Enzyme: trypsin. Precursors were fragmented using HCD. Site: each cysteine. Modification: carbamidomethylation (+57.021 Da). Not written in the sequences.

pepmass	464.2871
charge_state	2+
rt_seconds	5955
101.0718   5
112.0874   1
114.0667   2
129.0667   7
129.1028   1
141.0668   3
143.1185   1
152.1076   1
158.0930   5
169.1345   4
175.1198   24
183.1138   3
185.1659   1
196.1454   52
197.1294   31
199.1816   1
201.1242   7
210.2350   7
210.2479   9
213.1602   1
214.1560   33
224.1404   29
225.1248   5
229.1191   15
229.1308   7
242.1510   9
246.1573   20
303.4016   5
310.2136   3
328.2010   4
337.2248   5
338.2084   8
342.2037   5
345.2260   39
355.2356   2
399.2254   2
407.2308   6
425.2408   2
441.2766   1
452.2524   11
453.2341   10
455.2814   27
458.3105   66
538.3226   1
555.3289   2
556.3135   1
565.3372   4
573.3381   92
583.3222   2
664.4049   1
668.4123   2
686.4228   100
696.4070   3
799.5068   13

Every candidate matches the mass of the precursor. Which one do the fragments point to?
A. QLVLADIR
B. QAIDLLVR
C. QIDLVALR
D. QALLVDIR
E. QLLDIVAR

E

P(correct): 0.99
Fragment assignments: 175.12 y1 +R, 246.16 y2 +A, 345.23 y3 +V, 458.31 y4 +I, 573.34 y5 +D, 686.42 y6 +L, 799.51 y7 +L, 242.15 b2 +QL, 355.24 b3 +L, 158.09 y1-NH3, 229.13 y2-NH3, 328.20 y3-NH3, 555.33 y5-H2O, 556.31 y5-NH3, 668.41 y6-H2O, 224.14 b2-H2O, 225.12 b2-NH3, 337.22 b3-H2O, 338.21 b3-NH3, 452.25 b4-H2O, 453.23 b4-NH3, 565.34 b5-H2O, 664.40 b6-H2O, 101.07 a1, 214.16 a2, 455.28 precursor-H2O 2+, 185.17 int. IV-CO, 201.12 int. LD-CO, 213.16 int. IV, 229.12 int. LD, 342.20 int. LLD, 399.23 int. DIVA, 112.09 immonium R-NH3